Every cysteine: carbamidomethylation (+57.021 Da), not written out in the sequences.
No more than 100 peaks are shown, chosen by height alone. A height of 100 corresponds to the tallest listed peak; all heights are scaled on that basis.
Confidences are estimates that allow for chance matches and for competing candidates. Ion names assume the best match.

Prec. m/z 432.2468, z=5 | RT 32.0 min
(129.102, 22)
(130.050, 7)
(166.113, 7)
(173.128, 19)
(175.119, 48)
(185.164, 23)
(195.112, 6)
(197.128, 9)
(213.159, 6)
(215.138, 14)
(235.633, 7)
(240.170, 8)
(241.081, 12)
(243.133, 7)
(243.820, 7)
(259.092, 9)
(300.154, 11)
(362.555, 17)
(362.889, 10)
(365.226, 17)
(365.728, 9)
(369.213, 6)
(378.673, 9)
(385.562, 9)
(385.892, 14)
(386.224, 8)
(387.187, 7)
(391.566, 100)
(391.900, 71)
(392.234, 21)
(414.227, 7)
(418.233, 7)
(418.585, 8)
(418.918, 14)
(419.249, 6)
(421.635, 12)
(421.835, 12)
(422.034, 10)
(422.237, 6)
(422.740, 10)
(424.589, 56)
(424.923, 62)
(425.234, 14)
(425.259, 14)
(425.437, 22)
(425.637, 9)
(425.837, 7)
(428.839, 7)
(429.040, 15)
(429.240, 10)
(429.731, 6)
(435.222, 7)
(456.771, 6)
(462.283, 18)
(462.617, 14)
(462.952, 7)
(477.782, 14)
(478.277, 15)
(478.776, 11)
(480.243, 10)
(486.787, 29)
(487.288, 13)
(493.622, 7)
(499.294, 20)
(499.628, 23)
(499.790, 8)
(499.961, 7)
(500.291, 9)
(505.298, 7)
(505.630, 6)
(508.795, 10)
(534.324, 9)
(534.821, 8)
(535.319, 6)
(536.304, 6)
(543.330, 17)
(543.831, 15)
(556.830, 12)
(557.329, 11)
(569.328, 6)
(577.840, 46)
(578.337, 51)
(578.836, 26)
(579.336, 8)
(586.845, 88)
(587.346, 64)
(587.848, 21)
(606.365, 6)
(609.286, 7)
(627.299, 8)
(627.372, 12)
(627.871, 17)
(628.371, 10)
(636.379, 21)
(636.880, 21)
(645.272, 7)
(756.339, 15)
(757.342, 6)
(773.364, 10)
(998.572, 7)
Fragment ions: b2++ (129.10), y2++ (166.11), y1 (175.12), internal-LV-CO (185.16), internal-LV (213.16), internal-EL-CO (215.14), b2-NH3 (240.17), internal-EE-H2O (241.08), internal-EL (243.13), y5+++ (243.82), internal-EE (259.09), y8+++ (362.56), y8+++ M+1 (362.89), y5++ (365.23), y5++ M+1 (365.73), b3-NH3 (369.21), b6-NH3++ (378.67), b6++ (387.19), y9+++ (391.57), y9+++ M+1 (391.90), y9+++ M+2 (392.23), y6-NH3++ (414.23), y6++ (422.74), y10+++ (424.59), y10+++ M+1 (424.92), y10+++ M+2 (425.26), p-NH3^5 (428.84), p-NH3^5 M+1 (429.04), p-NH3^5 M+2 (429.24), y11+++ (462.28), y11+++ M+1 (462.62), y11+++ M+2 (462.95), y7-H2O++ (477.78), y7-NH3++ (478.28), y7-NH3++ M+1 (478.78), y7++ (486.79), y7++ M+1 (487.29), y12+++ (505.30), y12+++ M+1 (505.63), y8-H2O++ (534.32), y8++ (543.33), y8++ M+1 (543.83), y9-H2O++ (577.84), y9-NH3++ (578.34), y9-NH3++ M+1 (578.84), y9-NH3++ M+2 (579.34), y9++ (586.85), y9++ M+1 (587.35), y9++ M+2 (587.85), b5-NH3 (627.30), y10-H2O++ (627.37), y10-NH3++ (627.87), y10-NH3++ M+1 (628.37), y10++ (636.38), y10++ M+1 (636.88), b6-NH3 (756.34), b6-NH3 M+1 (757.34), b6 (773.36)
Match: KKEEEELVSLKDRIERR, probability 99%
Modified residues: none
Share of listed intensity explained: 75%

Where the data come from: The sample is from Homo sapiens. Conditions of this sample: clinical group: histologically normal; time: fetal; material: heart; extract: basic reversed-phase peptide fractionation; method: basic reversed-phase fractionation, LTQ Orbitrap Elite; fraction: 27. The protein sample was treated with trypsin for digestion. Peptide fragmentation: HCD.